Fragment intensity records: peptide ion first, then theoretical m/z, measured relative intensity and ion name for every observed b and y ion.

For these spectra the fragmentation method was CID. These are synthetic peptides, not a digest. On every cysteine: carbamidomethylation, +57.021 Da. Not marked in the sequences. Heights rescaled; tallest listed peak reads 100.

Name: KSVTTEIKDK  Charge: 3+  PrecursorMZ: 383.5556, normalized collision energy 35
147.113:8% [y1]
252.163:48% [y4^2]
262.140:5% [y2]
316.684:2% [y5^2]
323.674:2% [b6^2]
367.208:7% [y6^2]
390.235:7% [y3]
416.250:3% [b4]
417.732:12% [y7^2]
467.266:15% [y8^2]
501.777:38% [b9^2]
503.319:20% [y4]
510.782:100% [y9^2]
517.298:3% [b5]
632.361:3% [y5]
646.341:10% [b6]
733.409:3% [y6]
834.457:3% [y7]

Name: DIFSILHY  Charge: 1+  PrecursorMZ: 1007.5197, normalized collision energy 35
319.140:25% [y2]
376.187:3% [b3]
432.224:23% [y3]
463.219:5% [b4]
545.308:7% [y4]
576.303:14% [b5]
632.340:10% [y5]
689.387:30% [b6]
779.409:14% [y6]
826.446:100% [b7]
892.493:20% [y7]

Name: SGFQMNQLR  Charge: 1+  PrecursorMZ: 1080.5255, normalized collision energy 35
416.262:14% [y3]
420.188:6% [b4]
530.305:29% [y4]
551.228:47% [b5]
661.345:37% [y5]
665.271:28% [b6]
789.404:28% [y6]
793.330:41% [b7]
906.414:100% [b8]
936.472:52% [y7]
993.493:12% [y8]

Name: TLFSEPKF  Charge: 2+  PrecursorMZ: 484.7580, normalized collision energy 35
166.086:2% [y1]
215.139:31% [b2]
362.207:8% [b3]
377.692:9% [y6^2]
391.234:11% [y3]
402.219:2% [b7^2]
434.234:5% [y7^2]
449.239:2% [b4]
520.277:3% [y4]
578.282:3% [b5]
607.309:19% [y5]
754.377:100% [y6]
803.430:4% [b7]

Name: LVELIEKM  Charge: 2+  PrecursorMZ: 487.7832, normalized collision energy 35
150.058:9% [y1]
213.160:32% [b2]
278.153:9% [y2]
342.202:14% [b3]
381.707:2% [y6^2]
407.196:17% [y3]
413.258:14% [b7^2]
431.241:4% [y7^2]
455.286:20% [b4]
520.280:22% [y4]
568.370:18% [b5]
633.364:21% [y5]
697.413:26% [b6]
762.407:100% [y6]
825.508:35% [b7]
861.475:4% [y7]

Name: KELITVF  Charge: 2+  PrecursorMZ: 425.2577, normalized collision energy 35
166.086:44% [y1]
265.155:6% [y2]
342.718:5% [b6^2]
366.202:9% [y3]
371.229:3% [b3]
479.286:3% [y4]
484.313:16% [b4]
585.361:9% [b5]
684.429:100% [b6]

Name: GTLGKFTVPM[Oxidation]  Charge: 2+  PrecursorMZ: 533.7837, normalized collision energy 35
166.053:3% [y1]
263.106:84% [y2]
329.182:1% [b4]
362.174:8% [y3]
451.261:1% [b9^2]
454.749:19% [y8^2]
457.277:2% [b5]
463.222:2% [y4]
505.273:11% [y9^2]
604.345:1% [b6]
610.291:3% [y5]
705.393:9% [b7]
738.385:3% [y6]
795.407:10% [y7]
804.461:100% [b8]
908.491:2% [y8]

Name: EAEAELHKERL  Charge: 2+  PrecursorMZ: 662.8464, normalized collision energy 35
201.087:13% [b2]
288.203:23% [y2]
330.130:42% [b3]
341.703:13% [y5^2]
398.245:8% [y6^2]
401.167:38% [b4]
417.246:42% [y3]
462.767:5% [y7^2]
498.285:66% [y8^2]
519.249:3% [b9^2]
530.209:41% [b5]
545.341:74% [y4]
562.807:19% [y9^2]
597.299:70% [b10^2]
598.325:47% [y10^2]
643.293:15% [b6]
682.399:100% [y5]
780.352:24% [b7]
795.484:55% [y6]
908.447:28% [b8]
924.526:33% [y7]
995.563:30% [y8]
1037.490:9% [b9]
1124.606:5% [y9]

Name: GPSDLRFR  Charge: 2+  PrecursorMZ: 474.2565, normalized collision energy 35
155.081:2% [b2]
175.119:6% [y1]
242.114:4% [b3]
296.190:100% [y4^2]
322.187:7% [y2]
353.703:7% [y5^2]
357.140:8% [b4]
397.219:4% [y6^2]
445.746:10% [y7^2]
591.373:15% [y4]
626.326:5% [b6]
706.399:4% [y5]
773.394:8% [b7]
793.432:2% [y6]

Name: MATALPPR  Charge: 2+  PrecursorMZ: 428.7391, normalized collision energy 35
175.119:8% [y1]
203.085:11% [b2]
241.658:1% [y4^2]
272.172:1% [y2]
304.133:8% [b3]
327.700:19% [y6^2]
363.219:2% [y7^2]
369.224:100% [y3]
375.170:12% [b4]
482.309:29% [y4]
488.254:63% [b5]
553.346:15% [y5]
585.307:2% [b6]
654.393:30% [y6]
725.430:4% [y7]